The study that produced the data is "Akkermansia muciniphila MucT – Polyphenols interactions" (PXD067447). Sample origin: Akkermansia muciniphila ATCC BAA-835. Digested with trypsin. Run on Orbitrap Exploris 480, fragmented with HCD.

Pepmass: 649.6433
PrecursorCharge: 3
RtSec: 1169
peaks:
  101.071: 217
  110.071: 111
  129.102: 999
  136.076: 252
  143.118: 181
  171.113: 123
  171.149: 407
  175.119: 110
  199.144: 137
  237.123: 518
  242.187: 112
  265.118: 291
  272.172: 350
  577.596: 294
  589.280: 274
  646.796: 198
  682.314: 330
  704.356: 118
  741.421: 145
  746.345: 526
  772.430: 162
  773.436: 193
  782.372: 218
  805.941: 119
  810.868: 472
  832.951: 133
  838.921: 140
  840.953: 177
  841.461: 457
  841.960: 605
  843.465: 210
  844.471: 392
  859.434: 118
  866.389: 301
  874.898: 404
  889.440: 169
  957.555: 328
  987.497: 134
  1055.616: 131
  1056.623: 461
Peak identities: 746.35 y14 2+, 810.87 y15 2+, 171.15 a2, 874.90 y16 2+, 272.17 y2, 682.31 y12 2+, 866.39 y16-NH3 2+, 589.28 y10 2+, 101.07 imm. Q, 646.80 y11 2+, 199.14 b2, 175.12 y1
Peptide candidates:
* VVQEGAADFSEDAAREPR, 90%
Molecular formula: C81H127N25O31 | Precursor error: -2.5 ppm | Share of listed intensity explained: 34% | Cleavages seen: 8 of 17 | Protein match: Transcription termination factor Rho (rho, B2UQ10) | Neutral mass: 1945.908 Da